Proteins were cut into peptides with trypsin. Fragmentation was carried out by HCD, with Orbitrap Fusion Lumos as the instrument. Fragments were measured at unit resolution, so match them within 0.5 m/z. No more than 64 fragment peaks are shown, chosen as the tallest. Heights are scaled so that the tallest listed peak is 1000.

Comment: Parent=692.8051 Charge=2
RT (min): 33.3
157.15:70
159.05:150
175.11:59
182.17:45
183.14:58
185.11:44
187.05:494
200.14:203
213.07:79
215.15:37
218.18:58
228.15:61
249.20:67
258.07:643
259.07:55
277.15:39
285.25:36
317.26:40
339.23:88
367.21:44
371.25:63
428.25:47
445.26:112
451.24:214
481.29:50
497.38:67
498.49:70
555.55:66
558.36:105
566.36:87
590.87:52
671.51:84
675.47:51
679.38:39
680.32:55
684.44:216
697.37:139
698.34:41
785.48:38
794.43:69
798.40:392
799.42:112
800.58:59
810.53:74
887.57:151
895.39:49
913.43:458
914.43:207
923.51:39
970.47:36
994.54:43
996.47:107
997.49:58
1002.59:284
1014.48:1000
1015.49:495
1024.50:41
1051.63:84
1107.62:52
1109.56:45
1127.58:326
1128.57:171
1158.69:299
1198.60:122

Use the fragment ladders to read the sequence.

The precursor is at m/z 692.8051, its charge is 2+, and its neutral mass is 1383.596 Da.

y series, C-terminal end first, starting from the mass of water plus a proton (19.018):
y1 175.11: +156.09 = R
y3 451.24: +276.13 = possibly E + F, or E + M(+15.99), or L/I + Y
y4 566.36: +115.12 = D
y5 697.37: +131.01 = M
y6 798.40: +101.03 = T
y7 913.43: +115.03 = D
y8 1014.48: +101.05 = T
y9 1127.58: +113.10 = L/I
y10 1198.60: +71.02 = A
MH+ - last y ion: 186.00 = possibly W, or A + D, or E + G, or S + V

For the b series, read from the N-terminus and start from a proton (1.007):
b 187.05: +186.04 = possibly W, or A + D, or E + G, or S + V
b 258.07: +71.02 = A
b 371.25: +113.18 = L/I

Sequence with mass gaps: {186.04}ALTDTMD{276.13}R. L stands for leucine or isoleucine, which have the same mass.

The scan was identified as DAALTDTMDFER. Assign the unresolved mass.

Gap 186.04 -> DA (186.064)
Gap 276.13 -> FE (276.111)
Whole peptide: calculated 1383.598 Da, measured 1383.596.

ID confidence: high, 99%
What each peak is: 1014.48: y8, 258.07: b3, 1015.49: y8 isotope, 187.05: b2, 913.43: y7, 798.40: y6, 1127.58: y9, 451.24: y3, 914.43: y7 isotope, 1128.57: y9 isotope, 159.05: a2, 697.37: y5, 1198.60: y10, 799.42: y6 isotope, 996.47: y8-H2O, 566.36: y4, 157.15: y1-H2O, 371.25: b4, 175.11: y1, 680.32: y5-NH3, 895.39: y7-H2O, 1109.56: y9-H2O, 698.34: y5 isotope, 679.38: y5-H2O